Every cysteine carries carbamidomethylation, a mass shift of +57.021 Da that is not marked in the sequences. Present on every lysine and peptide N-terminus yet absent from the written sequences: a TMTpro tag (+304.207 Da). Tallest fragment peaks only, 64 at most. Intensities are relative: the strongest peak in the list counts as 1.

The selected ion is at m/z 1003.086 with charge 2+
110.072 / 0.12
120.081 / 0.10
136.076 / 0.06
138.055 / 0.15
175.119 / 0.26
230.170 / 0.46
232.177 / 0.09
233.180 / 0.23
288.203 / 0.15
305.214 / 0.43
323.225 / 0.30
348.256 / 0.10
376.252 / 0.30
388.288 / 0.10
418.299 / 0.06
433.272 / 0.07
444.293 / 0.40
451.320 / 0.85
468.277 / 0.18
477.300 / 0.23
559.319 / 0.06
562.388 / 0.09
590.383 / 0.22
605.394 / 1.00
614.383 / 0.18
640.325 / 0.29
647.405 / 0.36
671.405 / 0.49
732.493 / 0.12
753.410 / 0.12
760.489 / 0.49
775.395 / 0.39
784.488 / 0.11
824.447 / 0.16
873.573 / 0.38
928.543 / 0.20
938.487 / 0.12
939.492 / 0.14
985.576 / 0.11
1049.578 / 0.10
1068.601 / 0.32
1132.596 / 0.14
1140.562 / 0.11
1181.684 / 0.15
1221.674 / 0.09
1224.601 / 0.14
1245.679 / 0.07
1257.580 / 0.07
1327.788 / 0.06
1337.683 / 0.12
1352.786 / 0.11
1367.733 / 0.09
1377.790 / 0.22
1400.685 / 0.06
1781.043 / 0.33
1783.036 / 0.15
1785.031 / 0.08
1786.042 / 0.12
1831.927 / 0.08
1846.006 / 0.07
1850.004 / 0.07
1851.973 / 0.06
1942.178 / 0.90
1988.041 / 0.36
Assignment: ATLGIIGM[+15.9949]GSIGYK
Chance of being right: 0.99
Could also be: none
Modifications: oxidation on M8
Share of listed intensity explained: 40%
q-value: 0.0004
Residues the ladder does not order: G7-M8, G9-S10
Peak identities:
451.320 y1
614.383 y2
671.405 y3
784.488 y4
928.543 y6
1132.596 y8
1245.679 y9
376.252 b1
477.300 b2
590.383 b3
647.405 b4
760.489 b5
873.573 b6
1221.674 b10
1068.601 y8-64
1181.684 y9-64
1327.788 b12-64
348.256 a1
562.388 a3
732.493 a5
136.076 immonium Y
305.214 cleaved tag

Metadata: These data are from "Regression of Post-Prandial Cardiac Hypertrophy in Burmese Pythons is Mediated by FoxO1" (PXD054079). The origin of the sample is Python bivittatus. Conditions of this sample: material: heart ventricle tissue; mixed: pooled feeding timepoints (TMT multiplex). The peptides come from proteins digested with trypsin. Spectrometer: Q Exactive HF-X. Note that fragments of known charge are reported as if singly charged.